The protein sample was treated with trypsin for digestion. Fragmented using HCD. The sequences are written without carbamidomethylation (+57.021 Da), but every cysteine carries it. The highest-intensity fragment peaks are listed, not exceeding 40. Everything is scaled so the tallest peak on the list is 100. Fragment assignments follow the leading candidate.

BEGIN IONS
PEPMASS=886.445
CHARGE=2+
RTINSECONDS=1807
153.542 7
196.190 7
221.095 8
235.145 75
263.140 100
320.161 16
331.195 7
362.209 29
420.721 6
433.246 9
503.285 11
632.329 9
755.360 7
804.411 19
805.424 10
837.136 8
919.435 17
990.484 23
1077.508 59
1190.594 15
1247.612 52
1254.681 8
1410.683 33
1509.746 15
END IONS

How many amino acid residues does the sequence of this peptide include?
Residue count: 16.

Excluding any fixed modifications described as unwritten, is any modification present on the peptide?
No, there is none to report.

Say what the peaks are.
b2 (263.140), a2 (235.145), y10 (1077.508), y12 (1247.612), y13 (1410.683), b3 (362.209), y9 (990.484), y7 (804.411), y8 (919.435), internal VYG (320.161), y11 (1190.594), y14 (1509.746), y4 (503.285), internal VYGL (433.246), y5 (632.329), internal YG (221.095)

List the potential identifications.
YVVYGLSADTAEDQLK
Assignment confidence: very high
Alternative assignments: n/a

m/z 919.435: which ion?
The m/z 919.435 peak is y8, meaning the last 8 residues (DTAEDQLK), charge 1+.

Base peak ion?
m/z 263.140 is identified as b2, representing the first 2 residues (YV), charge 1+.